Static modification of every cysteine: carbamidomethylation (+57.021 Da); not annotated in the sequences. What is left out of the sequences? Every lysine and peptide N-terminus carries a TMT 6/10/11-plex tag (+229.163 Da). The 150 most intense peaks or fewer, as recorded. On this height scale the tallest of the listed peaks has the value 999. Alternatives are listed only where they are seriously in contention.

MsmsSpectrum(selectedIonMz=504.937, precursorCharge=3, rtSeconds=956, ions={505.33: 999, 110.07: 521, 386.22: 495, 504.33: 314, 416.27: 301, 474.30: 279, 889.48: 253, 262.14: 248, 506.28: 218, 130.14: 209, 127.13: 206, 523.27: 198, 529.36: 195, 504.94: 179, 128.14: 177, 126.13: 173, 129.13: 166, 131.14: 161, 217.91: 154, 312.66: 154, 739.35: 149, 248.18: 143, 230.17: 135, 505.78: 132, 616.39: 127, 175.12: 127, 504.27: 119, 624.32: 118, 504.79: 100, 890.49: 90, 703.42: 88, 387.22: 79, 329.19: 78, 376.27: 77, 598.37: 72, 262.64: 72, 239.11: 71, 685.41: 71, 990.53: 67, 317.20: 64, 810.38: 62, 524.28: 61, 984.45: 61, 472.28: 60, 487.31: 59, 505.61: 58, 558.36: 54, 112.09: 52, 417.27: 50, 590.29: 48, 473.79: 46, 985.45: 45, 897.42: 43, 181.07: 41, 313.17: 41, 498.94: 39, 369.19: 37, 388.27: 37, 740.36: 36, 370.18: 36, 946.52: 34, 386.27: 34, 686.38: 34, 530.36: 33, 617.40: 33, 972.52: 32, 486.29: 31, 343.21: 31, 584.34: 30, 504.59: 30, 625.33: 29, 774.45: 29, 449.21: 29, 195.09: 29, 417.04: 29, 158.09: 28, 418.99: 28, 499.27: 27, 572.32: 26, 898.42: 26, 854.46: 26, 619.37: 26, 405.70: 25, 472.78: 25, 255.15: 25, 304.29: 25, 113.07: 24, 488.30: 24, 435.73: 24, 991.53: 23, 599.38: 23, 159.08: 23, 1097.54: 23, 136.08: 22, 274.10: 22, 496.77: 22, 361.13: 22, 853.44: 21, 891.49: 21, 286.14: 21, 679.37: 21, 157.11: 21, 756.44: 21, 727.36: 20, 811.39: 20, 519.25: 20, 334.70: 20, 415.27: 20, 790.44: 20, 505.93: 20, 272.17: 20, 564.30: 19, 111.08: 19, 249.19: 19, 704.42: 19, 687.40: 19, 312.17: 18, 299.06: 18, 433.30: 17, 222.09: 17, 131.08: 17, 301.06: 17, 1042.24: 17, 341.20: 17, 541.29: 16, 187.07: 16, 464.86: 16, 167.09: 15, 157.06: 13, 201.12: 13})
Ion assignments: 175.12 y1, 272.17 y2, 329.19 y3, 386.22 y4, 523.27 y5, 262.14 y5++, 624.32 y6, 312.66 y6++, 739.35 y7, 370.18 y7++, 810.38 y8, 405.70 y8++, 897.42 y9, 449.21 y9++, 984.45 y10, 1097.54 y11, 317.20 b1, 416.27 b2, 529.36 b3, 616.39 b4, 703.42 b5, 774.45 b6, 889.48 b7, 990.53 b8, 564.30 b9++, 157.11 y1-H2O, 158.09 y1-NH3, 255.15 y2-NH3, 312.17 y3-NH3, 369.19 y4-NH3, 590.29 y12-NH3++, 598.37 b4-H2O, 685.41 b5-H2O, 756.44 b6-H2O, 972.52 b8-H2O, 388.27 a2, 498.94 prec-H2O+++, 504.94 prec+++, 131.08 int. SA-CO, 159.08 int. SA, 167.09 int. HG-CO, 187.07 int. AD, 195.09 int. HG, 201.12 int. IS, 239.11 int. TH, 274.10 int. SAD, 361.13 int. SSAD, 110.07 immonium H, 112.09 immonium R-NH3, 230.17 tag ion, 126.13 reporter ion, 127.13 reporter ion, 128.14 reporter ion, 129.13 reporter ion, 130.14 reporter ion, 131.14 reporter ion, 111.08 immonium H M+1, 262.64 y5++ M+1, 313.17 y6++ M+1, 387.22 y4 M+1, 417.27 b2 M+1, 499.27 prec-H2O+++ M+1, 524.28 y5 M+1, 530.36 b3 M+1, 599.38 b4-H2O M+1, 617.40 b4 M+1, 625.33 y6 M+1, 704.42 b5 M+1, 740.36 y7 M+1, 811.39 y8 M+1, 890.49 b7 M+1, 891.49 b7 M+2, 898.42 y9 M+1, 985.45 y10 M+1, 991.53 b8 M+1
Top hit: SVISSADTHGGPR
ID confidence: 99%
Molecular formula: C60[13C]4H106N19[15N]O22 | Share of listed intensity explained: 63% | Backbone bonds with an ion: 12 of 12 | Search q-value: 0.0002 | Measured neutral mass: 1511.789 Da | Order not fixed by the main ion series: none

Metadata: Organism(s): Rattus norvegicus. Sample details: material: adenohypophysis; multiplexed conditions: negative control and GnRH (gonadorelin) treated. Enzyme used for proteolysis: trypsin. Instrument: Q Exactive HF (fragmentation by HCD).